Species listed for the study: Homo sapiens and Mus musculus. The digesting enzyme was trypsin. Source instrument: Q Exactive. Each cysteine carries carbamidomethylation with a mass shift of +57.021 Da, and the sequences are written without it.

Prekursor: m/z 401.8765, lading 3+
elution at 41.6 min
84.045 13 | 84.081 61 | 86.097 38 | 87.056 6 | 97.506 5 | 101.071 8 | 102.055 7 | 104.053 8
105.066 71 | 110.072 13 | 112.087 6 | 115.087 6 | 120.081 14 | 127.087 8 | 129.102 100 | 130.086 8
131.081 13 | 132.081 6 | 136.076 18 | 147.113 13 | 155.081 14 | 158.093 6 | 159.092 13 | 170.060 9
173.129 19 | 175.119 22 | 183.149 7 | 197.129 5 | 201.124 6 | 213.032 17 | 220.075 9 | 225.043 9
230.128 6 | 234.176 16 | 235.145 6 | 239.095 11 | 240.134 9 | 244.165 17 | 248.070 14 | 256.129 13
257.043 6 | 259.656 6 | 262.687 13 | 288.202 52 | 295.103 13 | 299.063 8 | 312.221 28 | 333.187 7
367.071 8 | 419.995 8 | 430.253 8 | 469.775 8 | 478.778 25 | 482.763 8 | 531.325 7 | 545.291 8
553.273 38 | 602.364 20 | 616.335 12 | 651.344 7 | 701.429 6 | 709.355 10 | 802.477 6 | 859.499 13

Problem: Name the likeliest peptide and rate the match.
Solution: SCPGTVAKDLR (confidence 99%)

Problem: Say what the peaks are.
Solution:
| m/z | ion |
|---|---|
| 84.081 | imm(K-NH3) |
| 86.097 | imm(L/I) |
| 112.087 | imm(R-NH3) |
| 158.093 | y1-NH3+ |
| 175.119 | y1+ |
| 220.075 | a2+ |
| 248.070 | b2+ |
| 256.129 | internal-PGT |
| 288.202 | y2+ |
| 430.253 | y8++ |
| 469.775 | y9-H2O++ |
| 478.778 | y9++ |
| 531.325 | y4+ |
| 602.364 | y5+ |
| 701.429 | y6+ |
| 802.477 | y7+ |
| 859.499 | y8+ |

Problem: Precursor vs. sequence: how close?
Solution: m/z calculated: 401.8765. Resulting error: -0.1 ppm.